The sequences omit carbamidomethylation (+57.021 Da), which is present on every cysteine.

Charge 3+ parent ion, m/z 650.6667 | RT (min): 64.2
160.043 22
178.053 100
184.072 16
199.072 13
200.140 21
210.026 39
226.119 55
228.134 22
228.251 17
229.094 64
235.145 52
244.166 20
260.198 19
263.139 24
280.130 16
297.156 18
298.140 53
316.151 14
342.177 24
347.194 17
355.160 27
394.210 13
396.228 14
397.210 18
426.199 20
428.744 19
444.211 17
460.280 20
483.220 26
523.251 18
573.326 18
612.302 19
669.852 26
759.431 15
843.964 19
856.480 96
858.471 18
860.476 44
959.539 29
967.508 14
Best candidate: ESVQPAPQEQPAEVLAEK
How sure: 90%
Modifications: none
Formula: C84H136N22O31
Precursor error: +2.1 ppm
Backbone bonds with an ion: 7 of 17
Precursor neutral mass: 1948.978 Da
Order not shown by the fragments: E1-V3, P5-A6, P7-Q10, A12-V14, A16-K18
Matched peaks: 347.19 y3; 460.28 y4; 759.43 y7; 856.48 y8; 428.74 y8(2+); 669.85 y12(2+); 316.15 b3; 444.21 b4; 612.30 b6; 967.51 y9-17; 199.07 b2-18; 298.14 b3-18; 426.20 b4-18; 523.25 b5-18; 297.16 QPA internal; 355.16 PQE internal; 394.21 QPAP internal; 396.23 VQPA internal; 397.21 PAEV internal; 483.22 PQEQ internal

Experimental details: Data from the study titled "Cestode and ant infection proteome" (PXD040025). Species sampled: Temnothorax nylanderi. The study asks how the cestode Anomotaenia brevis changes its ant intermediate host Temnothorax nylanderi, which lives longer and changes behaviour and colour when infected. Haemolymph proteomes of infected ants and uninfected ants were compared to find parasite-secreted proteins and shifts in host proteins. The enzyme used for digestion was trypsin. Mass spectrometer: Q Exactive HF. Fragmentation method: HCD.